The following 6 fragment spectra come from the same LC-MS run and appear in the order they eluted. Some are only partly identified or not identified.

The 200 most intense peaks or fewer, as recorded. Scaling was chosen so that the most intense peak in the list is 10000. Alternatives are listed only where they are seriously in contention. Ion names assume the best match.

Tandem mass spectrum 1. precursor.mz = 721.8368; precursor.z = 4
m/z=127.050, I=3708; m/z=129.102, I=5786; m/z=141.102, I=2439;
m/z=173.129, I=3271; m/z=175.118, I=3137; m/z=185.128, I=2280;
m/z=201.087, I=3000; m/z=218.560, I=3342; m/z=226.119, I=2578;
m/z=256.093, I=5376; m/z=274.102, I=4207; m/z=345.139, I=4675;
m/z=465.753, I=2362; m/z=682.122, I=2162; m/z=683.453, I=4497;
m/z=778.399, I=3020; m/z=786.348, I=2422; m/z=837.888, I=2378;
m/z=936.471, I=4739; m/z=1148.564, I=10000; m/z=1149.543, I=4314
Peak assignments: 175.118: y1+, 778.399: y7+, 936.471: y9+, 274.102: b3+, 345.139: b4+, 127.050: b2-H2O+, 256.093: b3-H2O+, 201.087: int(EA)
Peptide call: GSEAVDSTLGRASASM(ox)EAPDSASTKASER
Probability: 60%

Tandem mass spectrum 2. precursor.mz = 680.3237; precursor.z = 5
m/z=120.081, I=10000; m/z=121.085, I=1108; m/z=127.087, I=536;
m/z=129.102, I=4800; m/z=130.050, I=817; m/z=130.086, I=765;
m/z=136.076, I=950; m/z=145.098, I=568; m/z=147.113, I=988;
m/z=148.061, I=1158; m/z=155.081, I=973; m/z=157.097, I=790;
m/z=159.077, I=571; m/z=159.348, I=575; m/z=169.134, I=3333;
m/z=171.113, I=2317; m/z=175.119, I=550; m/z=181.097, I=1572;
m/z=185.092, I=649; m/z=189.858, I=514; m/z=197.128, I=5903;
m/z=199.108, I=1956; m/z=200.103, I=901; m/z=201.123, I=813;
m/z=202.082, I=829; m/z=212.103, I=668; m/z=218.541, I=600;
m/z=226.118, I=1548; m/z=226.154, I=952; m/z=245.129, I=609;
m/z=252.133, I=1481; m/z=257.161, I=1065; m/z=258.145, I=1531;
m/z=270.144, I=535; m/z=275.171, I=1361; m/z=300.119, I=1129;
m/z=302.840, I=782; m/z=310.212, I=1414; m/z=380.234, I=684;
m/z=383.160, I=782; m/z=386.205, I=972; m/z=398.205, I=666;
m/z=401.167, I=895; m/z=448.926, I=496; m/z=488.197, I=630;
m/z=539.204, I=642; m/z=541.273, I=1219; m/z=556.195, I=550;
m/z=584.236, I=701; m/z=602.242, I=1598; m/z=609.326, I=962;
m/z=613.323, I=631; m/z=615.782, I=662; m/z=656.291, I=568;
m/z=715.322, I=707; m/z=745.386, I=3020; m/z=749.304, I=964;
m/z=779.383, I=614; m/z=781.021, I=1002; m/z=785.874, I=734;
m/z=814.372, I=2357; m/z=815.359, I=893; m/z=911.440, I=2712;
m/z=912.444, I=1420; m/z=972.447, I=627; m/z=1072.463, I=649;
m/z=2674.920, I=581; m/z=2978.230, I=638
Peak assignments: 147.113: y1+, 275.171: y2+, 541.273: y4+, 181.097: y4+++, 814.372: y7+, 615.782: y11++, 785.874: y14++, 197.128: b2+, 310.212: b3+, 609.326: b6+, 911.440: b9+, 129.102: y1-H2O+, 130.086: y1-NH3+, 257.161: y2-H2O+, 258.145: y2-NH3+, 386.205: y3-H2O+, 779.383: b8-H2O+, 169.134: a2+, 157.097: int(PS-CO), 171.113: int(PT-CO), 185.092: int(PS), 199.108: int(PT), 200.103: int(AQ), 202.082: int(SN), 212.103: int(NP), 226.154: int(PK), 245.129: int(FP), 252.133: int(PTA-H2O), 270.144: int(PTA), 300.119: int(PSD), 398.205: int(PTAQ), 401.167: int(PSDT), 488.197: int(PSDTS), 602.242: int(PSDTSN), 120.081: imm. F, 121.085: imm. F M+1, 912.444: b9+ M+1
Peptide call: PVIPSDTSNFPTAQGSNNPKDNSSKGSEHEQK
Probability: 90%
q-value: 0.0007

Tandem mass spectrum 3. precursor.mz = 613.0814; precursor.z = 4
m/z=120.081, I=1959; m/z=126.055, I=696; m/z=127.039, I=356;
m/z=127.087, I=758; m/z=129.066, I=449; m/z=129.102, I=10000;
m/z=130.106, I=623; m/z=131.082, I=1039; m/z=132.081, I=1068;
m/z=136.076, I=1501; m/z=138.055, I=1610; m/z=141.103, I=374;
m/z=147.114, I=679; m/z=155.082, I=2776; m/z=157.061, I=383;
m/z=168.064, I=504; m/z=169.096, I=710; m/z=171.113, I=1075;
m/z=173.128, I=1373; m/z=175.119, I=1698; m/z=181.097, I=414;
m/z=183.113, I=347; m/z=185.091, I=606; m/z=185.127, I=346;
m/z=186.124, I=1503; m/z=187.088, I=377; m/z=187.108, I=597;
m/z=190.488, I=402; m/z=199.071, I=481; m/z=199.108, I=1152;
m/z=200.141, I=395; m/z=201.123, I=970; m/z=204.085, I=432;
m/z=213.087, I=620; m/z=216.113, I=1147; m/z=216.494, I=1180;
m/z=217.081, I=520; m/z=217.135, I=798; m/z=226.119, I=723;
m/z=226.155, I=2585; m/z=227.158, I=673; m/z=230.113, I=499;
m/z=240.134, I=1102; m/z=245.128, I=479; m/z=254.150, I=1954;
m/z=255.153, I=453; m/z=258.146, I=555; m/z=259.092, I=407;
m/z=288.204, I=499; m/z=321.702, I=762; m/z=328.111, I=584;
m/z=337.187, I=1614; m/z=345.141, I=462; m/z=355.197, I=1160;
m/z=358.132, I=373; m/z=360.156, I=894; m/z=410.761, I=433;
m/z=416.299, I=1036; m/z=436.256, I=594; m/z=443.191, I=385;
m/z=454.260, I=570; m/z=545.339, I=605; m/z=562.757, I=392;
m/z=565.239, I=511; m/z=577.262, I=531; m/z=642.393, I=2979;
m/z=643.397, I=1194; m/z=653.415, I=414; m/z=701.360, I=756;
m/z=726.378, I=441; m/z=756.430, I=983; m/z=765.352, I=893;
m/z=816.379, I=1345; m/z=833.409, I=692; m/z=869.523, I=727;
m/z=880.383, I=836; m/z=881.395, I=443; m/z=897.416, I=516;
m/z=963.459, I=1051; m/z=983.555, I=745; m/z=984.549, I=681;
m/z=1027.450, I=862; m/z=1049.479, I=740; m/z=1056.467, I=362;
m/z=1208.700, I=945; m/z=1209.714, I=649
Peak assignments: 175.119: y1+, 288.204: y2+, 416.299: y3+, 545.339: y4+, 642.393: y5+, 321.702: y5++, 756.430: y6+, 869.523: y7+, 983.555: y8+, 1208.700: y10+, 186.124: b2+, 200.141: y3-NH3++, 169.096: b2-NH3+, 643.397: y5+ M+1, 1209.714: y10+ M+1
Peptide call: GKPGVTVTQDEEPKNLNPEKLR
Probability: 90%
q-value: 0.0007

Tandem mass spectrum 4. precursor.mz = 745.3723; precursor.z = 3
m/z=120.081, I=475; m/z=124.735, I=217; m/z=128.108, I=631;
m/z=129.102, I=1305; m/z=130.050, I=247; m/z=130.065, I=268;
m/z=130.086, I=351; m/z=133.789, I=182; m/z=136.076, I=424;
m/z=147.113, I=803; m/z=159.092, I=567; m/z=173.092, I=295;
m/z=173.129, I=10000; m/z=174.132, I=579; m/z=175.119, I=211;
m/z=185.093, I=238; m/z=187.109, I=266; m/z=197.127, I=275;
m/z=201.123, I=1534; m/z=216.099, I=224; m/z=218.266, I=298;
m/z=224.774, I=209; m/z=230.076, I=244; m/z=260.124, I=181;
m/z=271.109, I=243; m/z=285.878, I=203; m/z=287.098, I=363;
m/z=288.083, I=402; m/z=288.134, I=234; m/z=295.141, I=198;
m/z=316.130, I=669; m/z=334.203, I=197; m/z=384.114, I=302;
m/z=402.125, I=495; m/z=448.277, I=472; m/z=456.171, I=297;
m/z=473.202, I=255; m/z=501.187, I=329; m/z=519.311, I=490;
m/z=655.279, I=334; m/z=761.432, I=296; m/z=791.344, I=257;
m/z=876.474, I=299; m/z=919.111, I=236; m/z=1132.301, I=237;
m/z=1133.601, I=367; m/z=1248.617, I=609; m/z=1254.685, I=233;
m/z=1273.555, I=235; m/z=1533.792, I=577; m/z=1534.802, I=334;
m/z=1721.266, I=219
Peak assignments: 147.113: y1+, 448.277: y4+, 519.311: y5+, 761.432: y7+, 876.474: y8+, 1133.601: y10+, 1248.617: y11+, 1533.792: y14+, 201.123: b2+, 129.102: y1-H2O+, 130.086: y1-NH3+, 173.129: a2+, 173.092: int(TA), 230.076: int(GGD), 260.124: int(AST), 287.098: int(GGGD), 288.083: int(GDD), 174.132: a2+ M+1, 1534.802: y14+ M+1
Peptide call: SIGGGDDVTALDEKDELASTLK
Probability: 90%
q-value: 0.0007

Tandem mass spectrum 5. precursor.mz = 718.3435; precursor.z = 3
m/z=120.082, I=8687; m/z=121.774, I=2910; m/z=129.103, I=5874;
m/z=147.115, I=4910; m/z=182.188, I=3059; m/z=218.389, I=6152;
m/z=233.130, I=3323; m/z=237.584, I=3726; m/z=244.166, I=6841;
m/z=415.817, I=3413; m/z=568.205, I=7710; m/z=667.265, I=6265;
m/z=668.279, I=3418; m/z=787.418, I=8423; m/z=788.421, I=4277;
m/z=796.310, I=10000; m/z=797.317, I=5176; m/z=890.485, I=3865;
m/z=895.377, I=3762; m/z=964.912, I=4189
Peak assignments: 147.115: y1+, 244.166: y2+, 568.205: b5+, 667.265: b6+, 796.310: b7+, 895.377: b8+, 129.103: y1-H2O+, 120.082: imm. F, 797.317: b7+ M+1
Peptide call: (ac)-SDHGEVEVENPSGAFQALPK
Probability: 90%
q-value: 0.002

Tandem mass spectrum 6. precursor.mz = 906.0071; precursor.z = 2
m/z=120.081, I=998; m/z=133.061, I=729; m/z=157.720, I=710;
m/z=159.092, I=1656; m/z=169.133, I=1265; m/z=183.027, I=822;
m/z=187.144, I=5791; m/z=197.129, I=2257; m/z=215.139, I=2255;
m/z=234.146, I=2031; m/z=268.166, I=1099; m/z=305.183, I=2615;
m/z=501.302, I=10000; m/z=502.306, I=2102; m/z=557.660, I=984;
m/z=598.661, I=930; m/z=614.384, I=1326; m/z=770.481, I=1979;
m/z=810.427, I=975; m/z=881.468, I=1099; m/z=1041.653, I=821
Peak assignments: 234.146: y2+, 305.183: y3+, 501.302: y5+, 614.384: y6+, 770.481: y8+, 215.139: b2+, 197.129: b2-H2O+, 187.144: a2+, 268.166: int(PVA), 159.092: imm. W, 502.306: y5+ M+1
Peptide call: TIEGWNGGLLGVIPVASK
Probability: 90%
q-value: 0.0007

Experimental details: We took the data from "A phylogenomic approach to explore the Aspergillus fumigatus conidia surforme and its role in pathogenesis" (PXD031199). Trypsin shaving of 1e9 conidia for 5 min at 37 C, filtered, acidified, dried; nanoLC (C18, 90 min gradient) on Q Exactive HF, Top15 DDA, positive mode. Recorded for this sample: material: conidial surface peptides (trypsin shaving); medium: potato dextrose agar. Cleavage enzyme: trypsin. The instrument was Q Exactive HF.